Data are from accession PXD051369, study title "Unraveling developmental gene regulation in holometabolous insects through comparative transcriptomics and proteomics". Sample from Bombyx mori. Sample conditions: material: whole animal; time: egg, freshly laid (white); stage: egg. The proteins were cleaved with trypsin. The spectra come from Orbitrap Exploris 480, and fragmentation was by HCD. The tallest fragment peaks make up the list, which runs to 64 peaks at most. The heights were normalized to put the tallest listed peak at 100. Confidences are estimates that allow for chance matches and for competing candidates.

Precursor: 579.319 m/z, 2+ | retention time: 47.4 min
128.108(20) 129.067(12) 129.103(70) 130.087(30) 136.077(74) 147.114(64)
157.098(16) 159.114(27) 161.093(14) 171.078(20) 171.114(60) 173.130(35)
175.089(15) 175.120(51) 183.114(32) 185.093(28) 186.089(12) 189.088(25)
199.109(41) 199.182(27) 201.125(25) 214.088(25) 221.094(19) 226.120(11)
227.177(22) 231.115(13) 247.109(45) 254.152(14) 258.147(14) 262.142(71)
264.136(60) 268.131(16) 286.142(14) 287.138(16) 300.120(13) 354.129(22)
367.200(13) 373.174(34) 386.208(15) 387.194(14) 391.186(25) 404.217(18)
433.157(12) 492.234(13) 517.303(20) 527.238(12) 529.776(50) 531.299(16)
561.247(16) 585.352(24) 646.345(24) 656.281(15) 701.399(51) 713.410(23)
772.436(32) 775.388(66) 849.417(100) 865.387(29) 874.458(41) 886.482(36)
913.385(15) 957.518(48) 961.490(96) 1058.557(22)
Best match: VTANAGLQVER
How sure: 99%
Theoretical neutral mass: 1156.6200 Da
Cleavages seen: 6 of 10
Protein match: Apolipoprotein of lipid transfer particle-III (101743813, S0BC33)
Location: 145-155
Protein's organism: Bombyx mori
Measured neutral mass: 1156.623 Da
Fragment annotation:
128.108(20)[?] 129.067(12)[?] 129.103(70)[?] 130.087(30)[?] 136.077(74)[?] 147.114(64)[?]
157.098(16)[?] 159.114(27)[?] 161.093(14)[?] 171.078(20)[?] 171.114(60)[?] 173.130(35)[a2]
175.089(15)[?] 175.120(51)[y1] 183.114(32)[b2-H2O] 185.093(28)[?] 186.089(12)[?] 189.088(25)[?]
199.109(41)[?] 199.182(27)[?] 201.125(25)[b2] 214.088(25)[?] 221.094(19)[?] 226.120(11)[?]
227.177(22)[?] 231.115(13)[?] 247.109(45)[?] 254.152(14)[b3-H2O] 258.147(14)[?] 262.142(71)[?]
264.136(60)[?] 268.131(16)[?] 286.142(14)[?] 287.138(16)[y2-NH3] 300.120(13)[?] 354.129(22)[?]
367.200(13)[?] 373.174(34)[?] 386.208(15)[b4] 387.194(14)[?] 391.186(25)[?] 404.217(18)[?]
433.157(12)[?] 492.234(13)[?] 517.303(20)[?] 527.238(12)[?] 529.776(50)[?] 531.299(16)[?]
561.247(16)[?] 585.352(24)[?] 646.345(24)[?] 656.281(15)[?] 701.399(51)[y6] 713.410(23)[?]
772.436(32)[y7] 775.388(66)[?] 849.417(100)[?] 865.387(29)[?] 874.458(41)[?] 886.482(36)[y8]
913.385(15)[?] 957.518(48)[y9] 961.490(96)[?] 1058.557(22)[y10]
Further peaks fit a co-eluting peptide: TPSVEEIQEK, charge 2, m/z 580.30; its peaks: 147.114 -> y1, 199.109 -> b2, 286.142 -> b3, 404.217 -> y3, 517.303 -> y4, 646.345 -> y5, 775.388 -> y6, 874.458 -> y7, 961.490 -> y8